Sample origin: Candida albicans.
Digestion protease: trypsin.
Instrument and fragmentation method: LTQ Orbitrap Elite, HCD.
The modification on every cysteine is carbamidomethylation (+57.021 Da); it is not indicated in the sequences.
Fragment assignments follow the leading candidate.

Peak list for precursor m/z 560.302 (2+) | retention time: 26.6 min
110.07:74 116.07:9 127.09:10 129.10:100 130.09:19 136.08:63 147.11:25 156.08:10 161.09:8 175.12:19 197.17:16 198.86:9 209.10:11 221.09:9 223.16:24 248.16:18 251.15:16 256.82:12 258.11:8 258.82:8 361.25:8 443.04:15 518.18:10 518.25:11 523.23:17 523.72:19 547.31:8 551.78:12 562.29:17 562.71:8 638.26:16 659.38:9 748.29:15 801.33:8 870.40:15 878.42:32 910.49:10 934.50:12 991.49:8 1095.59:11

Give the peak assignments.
{"y1-H2O": 129.10, "y1-NH3": 130.09, "y1": 147.11, "y2": 248.16, "y3": 361.25, "y5": 547.31, "y8": 878.42, "y9": 991.49}

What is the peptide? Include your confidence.
KISEDGEITK
Certainty: 0.99

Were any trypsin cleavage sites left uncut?
missed=1; after K1.

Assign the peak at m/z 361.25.
The ion y3 gives the peak at m/z 361.25; it corresponds to the last 3 residues (ITK), charge 1+.

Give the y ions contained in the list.
y1, y2, y3, y5, y8 and y9.

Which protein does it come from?
H/ACA ribonucleoprotein complex subunit NOP10 (NOP10, A0A1D8PTN4), residues 19 to 28.